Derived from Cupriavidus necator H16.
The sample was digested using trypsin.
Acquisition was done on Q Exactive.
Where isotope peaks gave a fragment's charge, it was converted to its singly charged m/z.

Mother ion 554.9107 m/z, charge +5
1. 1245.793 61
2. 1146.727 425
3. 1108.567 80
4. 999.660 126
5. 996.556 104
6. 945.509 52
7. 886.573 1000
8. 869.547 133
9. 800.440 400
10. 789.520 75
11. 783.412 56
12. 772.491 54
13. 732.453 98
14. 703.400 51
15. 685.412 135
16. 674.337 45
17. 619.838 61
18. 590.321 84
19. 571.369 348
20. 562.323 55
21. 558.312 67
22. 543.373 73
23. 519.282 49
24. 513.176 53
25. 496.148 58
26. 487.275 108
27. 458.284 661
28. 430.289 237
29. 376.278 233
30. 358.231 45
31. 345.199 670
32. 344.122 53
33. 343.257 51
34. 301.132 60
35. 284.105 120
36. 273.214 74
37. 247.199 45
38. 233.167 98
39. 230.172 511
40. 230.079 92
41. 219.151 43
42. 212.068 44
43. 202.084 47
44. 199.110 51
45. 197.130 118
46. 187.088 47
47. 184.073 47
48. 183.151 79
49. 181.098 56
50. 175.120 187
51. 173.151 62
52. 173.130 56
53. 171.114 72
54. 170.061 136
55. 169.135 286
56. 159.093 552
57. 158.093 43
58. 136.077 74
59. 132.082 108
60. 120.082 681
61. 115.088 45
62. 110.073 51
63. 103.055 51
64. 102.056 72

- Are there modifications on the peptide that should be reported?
  Yes, the peptide bears a TMT 6/10/11-plex tag on the N-terminus and a TMT 6/10/11-plex tag on K19.

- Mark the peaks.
  imm. F: 120.08
y1-NH3: 158.09
imm. W: 159.09
int. PV-CO: 169.14
int. PT-CO: 171.11
y1: 175.12
int. PT-H2O: 181.10
int. PV: 197.13
int. PT: 199.11
int. ND-CO: 202.08
int. ND: 230.08
cleaved tag: 230.17
int. WN: 301.13
int. NND: 344.12
b1: 345.20
a2: 430.29
b2: 458.28
a3: 543.37
b3: 571.37
b4: 685.41
y5-NH3: 772.49
b5-NH3: 783.41
y5: 789.52
b5: 800.44
y6-NH3: 869.55
y6: 886.57
b7: 996.56
y7: 999.66
y8: 1146.73
y9: 1245.79

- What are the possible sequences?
  * (+229.16)-DLINDPVWNNDVFLPTVGK(+229.16)R [secure]

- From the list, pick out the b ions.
  b1, b2, b3, b4, b5 and b7.

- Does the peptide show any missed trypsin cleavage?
  Missed cleavage count: 1; located after K19.

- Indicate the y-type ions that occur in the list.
  y1, y5, y6, y7, y8 and y9.

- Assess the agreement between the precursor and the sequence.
  The calculated m/z comes out at 554.9117, for an error of -1.7 ppm.